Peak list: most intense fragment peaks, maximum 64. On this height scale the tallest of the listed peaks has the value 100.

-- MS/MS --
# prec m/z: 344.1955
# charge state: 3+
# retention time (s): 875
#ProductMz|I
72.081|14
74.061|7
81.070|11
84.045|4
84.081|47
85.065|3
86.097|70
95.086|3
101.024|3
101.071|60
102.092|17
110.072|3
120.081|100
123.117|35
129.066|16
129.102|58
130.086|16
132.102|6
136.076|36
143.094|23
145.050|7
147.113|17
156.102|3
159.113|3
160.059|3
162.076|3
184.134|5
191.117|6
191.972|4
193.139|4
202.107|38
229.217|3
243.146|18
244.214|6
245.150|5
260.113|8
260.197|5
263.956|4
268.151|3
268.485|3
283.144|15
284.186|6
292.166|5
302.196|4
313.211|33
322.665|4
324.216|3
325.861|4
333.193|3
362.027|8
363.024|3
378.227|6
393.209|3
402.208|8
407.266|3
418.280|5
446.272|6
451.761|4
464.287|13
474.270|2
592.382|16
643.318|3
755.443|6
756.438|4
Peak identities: y1 (147.11) | y1(2+) (74.06) | y2 (260.20) | y3 (407.27) | y4 (464.29) | y5 (592.38) | y6 (755.44) | y6(2+) (378.23) | y7(2+) (451.76) | b2 (129.07) | y1-H2O (129.10) | y1-NH3 (130.09) | a2 (101.07) | internal YK (292.17) | internal KGF (333.19) | imm(K-NH3) (84.08) | imm(L/I) (86.10) | imm(F) (120.08) | imm(Y) (136.08)
Likeliest peptide: GAFYKGFIK
Confidence: confident
Also possible: none close
Modified residues: none
Chemical formula: C52H75N11O11
Intensity explained: 58%
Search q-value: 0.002
Protein: RNA-binding protein FXR1 (FXR1, P51114)
Measured neutral mass: 1029.565 Da
Order taken from the database: G1-A2

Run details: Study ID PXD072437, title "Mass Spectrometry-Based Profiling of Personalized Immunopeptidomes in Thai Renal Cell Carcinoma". The sample derives from Homo sapiens. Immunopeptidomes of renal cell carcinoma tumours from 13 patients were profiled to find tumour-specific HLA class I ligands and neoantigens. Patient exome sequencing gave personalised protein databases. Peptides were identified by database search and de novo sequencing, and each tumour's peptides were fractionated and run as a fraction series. Experimental condition: material: kidney tumour tissue; clinical group: renal cell carcinoma; extract: HLA class I immunopeptides (W6/32 immunoprecipitation); fraction: 4. Sample preparation did not include digestion with a protease. The mass spectrometer used for acquisition was Q Exactive HF.